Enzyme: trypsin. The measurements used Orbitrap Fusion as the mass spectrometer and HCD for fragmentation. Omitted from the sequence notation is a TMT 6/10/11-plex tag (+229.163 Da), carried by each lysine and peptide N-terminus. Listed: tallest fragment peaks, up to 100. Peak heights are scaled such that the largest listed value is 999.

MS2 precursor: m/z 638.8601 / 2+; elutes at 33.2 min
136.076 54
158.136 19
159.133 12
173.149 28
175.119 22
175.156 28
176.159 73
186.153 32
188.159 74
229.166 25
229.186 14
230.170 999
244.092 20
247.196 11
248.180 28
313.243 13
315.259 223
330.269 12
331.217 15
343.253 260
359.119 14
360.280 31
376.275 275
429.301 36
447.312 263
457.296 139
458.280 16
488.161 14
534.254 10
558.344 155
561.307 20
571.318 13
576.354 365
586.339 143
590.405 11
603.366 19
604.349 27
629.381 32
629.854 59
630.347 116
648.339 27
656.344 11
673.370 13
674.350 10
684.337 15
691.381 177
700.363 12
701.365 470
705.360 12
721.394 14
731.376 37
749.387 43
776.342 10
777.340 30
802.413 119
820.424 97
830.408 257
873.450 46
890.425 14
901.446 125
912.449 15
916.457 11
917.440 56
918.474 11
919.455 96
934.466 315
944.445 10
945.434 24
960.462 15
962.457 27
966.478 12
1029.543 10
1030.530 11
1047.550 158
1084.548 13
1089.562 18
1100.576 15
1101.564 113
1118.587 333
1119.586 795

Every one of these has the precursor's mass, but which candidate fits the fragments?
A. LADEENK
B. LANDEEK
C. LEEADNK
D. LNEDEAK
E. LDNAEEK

D, sequence LNEDEAK. b and y ions matched to peaks: 4 for A, 5 for B, 4 for C, 12 for D and 5 for E.

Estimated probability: 0.99
Assigned peaks:
230.170,whole tag
244.092,int NE
315.259,a1
343.253,b1
359.119,int NED
376.275,y1
429.301,a2
447.312,y2
457.296,b2
488.161,int NEDE
558.344,a3
576.354,y3
586.339,b3
629.854,prec-H2O++
630.347,prec-NH3++
673.370,y4-H2O
674.350,y4-NH3
684.337,b4-NH3
691.381,y4
701.365,b4
802.413,y5-H2O
820.424,y5
830.408,b5
873.450,a6
901.446,b6
916.457,y6-H2O
917.440,y6-NH3
934.466,y6